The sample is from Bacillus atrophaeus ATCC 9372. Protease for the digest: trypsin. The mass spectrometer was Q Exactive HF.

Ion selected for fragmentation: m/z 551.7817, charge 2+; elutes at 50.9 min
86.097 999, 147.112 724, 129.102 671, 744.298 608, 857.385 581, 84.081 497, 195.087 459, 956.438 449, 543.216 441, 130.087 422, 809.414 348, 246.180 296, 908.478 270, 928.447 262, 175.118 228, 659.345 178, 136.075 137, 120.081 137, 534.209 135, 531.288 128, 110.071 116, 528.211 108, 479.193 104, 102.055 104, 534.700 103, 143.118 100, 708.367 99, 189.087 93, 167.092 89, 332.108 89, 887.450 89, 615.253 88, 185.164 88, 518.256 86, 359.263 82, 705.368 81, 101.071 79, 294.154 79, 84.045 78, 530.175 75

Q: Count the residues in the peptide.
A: The peptide has 9 residues.

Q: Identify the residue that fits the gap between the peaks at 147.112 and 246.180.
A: The peaks are 99.068 apart, matching valine (V) with residue mass 99.068.

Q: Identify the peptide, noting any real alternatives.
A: (pyro)-QMSREELVK (prob. 0.99)

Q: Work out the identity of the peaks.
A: 147.112 (y1) | 246.180 (y2) | 359.263 (y3) | 615.253 (b5) | 744.298 (b6) | 857.385 (b7) | 956.438 (b8) | 129.102 (y1-18) | 130.087 (y1-17) | 84.045 (a1) | 928.447 (a8) | 84.081 (imm. K-17) | 86.097 (imm. L/I) | 101.071 (imm. Q) | 102.055 (imm. E)
Probably co-isolated: SEDIQNELR (2+, m/z 552.27): 175.118 (y1) | 332.108 (b3) | 531.288 (y4) | 659.345 (y5) | 887.450 (y7)